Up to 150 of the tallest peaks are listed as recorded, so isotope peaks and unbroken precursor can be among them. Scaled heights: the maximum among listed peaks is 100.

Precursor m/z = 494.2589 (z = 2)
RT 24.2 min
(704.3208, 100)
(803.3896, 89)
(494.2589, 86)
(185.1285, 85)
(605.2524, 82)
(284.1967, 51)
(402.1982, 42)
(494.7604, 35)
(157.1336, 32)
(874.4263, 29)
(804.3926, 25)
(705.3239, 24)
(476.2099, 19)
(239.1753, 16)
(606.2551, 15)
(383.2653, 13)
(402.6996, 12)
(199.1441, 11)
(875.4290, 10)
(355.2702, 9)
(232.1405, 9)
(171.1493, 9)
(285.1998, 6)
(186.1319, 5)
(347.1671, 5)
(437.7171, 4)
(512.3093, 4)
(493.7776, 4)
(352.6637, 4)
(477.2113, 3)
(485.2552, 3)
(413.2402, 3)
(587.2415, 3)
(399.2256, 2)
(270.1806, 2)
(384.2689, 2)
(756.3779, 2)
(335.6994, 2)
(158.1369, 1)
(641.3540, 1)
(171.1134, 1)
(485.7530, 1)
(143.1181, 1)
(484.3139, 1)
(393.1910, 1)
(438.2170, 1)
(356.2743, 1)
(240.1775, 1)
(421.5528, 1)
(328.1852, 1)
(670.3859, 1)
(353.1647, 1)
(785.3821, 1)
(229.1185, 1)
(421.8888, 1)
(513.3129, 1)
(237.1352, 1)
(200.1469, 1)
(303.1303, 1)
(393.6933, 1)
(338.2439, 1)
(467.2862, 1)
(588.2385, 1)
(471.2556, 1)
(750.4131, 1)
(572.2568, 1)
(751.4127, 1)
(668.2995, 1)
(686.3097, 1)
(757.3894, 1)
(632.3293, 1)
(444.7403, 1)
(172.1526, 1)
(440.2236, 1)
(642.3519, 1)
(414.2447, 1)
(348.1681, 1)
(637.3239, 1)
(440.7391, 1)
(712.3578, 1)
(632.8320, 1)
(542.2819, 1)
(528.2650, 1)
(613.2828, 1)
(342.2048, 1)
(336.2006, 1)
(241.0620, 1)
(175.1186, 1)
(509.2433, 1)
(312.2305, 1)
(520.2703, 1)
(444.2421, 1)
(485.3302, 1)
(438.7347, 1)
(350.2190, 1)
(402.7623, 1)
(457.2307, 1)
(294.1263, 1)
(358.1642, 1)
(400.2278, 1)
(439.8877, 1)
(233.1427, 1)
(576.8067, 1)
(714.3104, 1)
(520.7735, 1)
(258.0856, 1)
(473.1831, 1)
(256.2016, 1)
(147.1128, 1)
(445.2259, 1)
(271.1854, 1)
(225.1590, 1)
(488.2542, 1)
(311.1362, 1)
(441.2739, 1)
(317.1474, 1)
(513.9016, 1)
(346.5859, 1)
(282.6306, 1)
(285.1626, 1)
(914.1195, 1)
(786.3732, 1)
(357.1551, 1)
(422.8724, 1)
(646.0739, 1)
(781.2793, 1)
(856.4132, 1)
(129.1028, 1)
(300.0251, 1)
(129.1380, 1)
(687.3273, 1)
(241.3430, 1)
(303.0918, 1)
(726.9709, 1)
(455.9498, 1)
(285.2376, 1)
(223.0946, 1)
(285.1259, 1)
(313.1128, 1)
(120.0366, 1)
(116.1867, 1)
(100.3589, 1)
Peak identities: 143.12 int AV-CO | 157.13 a2 | 158.14 a2 13C | 171.11 int AV | 171.15 int VV-CO | 172.15 int VV-CO 13C | 175.12 y1 | 185.13 b2 | 186.13 b2 13C | 199.14 int VV | 200.15 int VV 13C | 229.12 int VE | 232.14 y2 | 233.14 y2 13C | 256.20 a3 | 270.18 int AVV | 271.19 int AVV 13C | 284.20 b3 | 285.20 b3 13C | 294.13 y5-H2O++ | 303.13 y5++ | 328.19 int VVE | 347.17 y3 | 348.17 y3 13C | 352.66 y6++ | 353.16 y6++ 13C | 355.27 a4 | 356.27 a4 13C | 383.27 b4 | 384.27 b4 13C | 393.19 y7-H2O++ | 393.69 y7-H2O++ 13C | 399.23 int AVVE | 400.23 int AVVE 13C | 402.20 y7++ | 402.70 y7++ 13C | 437.72 y8++ | 438.22 y8++ 13C | 457.23 int VVEE | 476.21 y4 | 477.21 y4 13C | 484.31 a5 | 485.26 precursor-H2O++ | 485.75 precursor-H2O++ 13C | 494.26 precursor++ | 494.76 precursor++ 13C | 512.31 b5 | 513.31 b5 13C | 587.24 y5-H2O | 605.25 y5 | 606.26 y5 13C | 641.35 b6 | 642.35 b6 13C | 686.31 y6-H2O | 704.32 y6 | 705.32 y6 13C | 756.38 b7 | 785.38 y7-H2O | 803.39 y7 | 804.39 y7 13C | 856.41 y8-H2O | 874.43 y8 | 875.43 y8 13C
Possible peptides: {"IAVVEEDGR": "99%"}
Mods: none
Elemental formula: C41H70N12O16
Calculated mass: 986.5033 Da
Matched intensity: 94%
Cleavages seen: 8 of 8
Observed mass: 986.503 Da

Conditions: Sample details: run type: standard. Fragmentation method: HCD. These are synthetic peptides, not a digest.